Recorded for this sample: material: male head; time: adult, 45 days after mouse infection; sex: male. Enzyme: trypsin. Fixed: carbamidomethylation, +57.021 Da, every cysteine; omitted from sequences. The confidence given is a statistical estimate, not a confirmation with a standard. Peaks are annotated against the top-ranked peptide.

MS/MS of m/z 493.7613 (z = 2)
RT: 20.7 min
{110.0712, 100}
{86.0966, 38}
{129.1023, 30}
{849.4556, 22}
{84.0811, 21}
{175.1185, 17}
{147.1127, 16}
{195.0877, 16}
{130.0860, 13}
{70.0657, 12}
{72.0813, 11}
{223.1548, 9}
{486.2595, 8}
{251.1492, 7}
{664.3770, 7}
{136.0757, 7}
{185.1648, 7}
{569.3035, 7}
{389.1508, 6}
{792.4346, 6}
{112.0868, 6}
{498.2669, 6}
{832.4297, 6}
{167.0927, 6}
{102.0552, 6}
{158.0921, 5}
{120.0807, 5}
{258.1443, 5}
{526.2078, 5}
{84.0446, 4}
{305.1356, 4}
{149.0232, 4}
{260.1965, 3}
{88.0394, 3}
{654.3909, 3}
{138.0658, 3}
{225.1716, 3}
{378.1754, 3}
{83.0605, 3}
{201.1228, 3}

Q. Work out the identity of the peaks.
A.
  110.0712 immonium H
  86.0966 immonium L/I
  849.4556 y8
  175.1185 y1
  195.0877 b2
  72.0813 immonium V
  664.3770 y6
  136.0757 immonium Y
  792.4346 y7
  112.0868 immonium R-17
  832.4297 y8-17
  167.0927 a2
  158.0921 y1-17
  84.0446 immonium Q-17
  305.1356 b3-18
  378.1754 y3-17

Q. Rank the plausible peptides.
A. HGQGLVGYR - high, 99%

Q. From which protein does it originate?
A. Probable protein disulfide-isomerase ER-60 (P38658), residues 227 to 235; it is shared, with other genes numbering 1.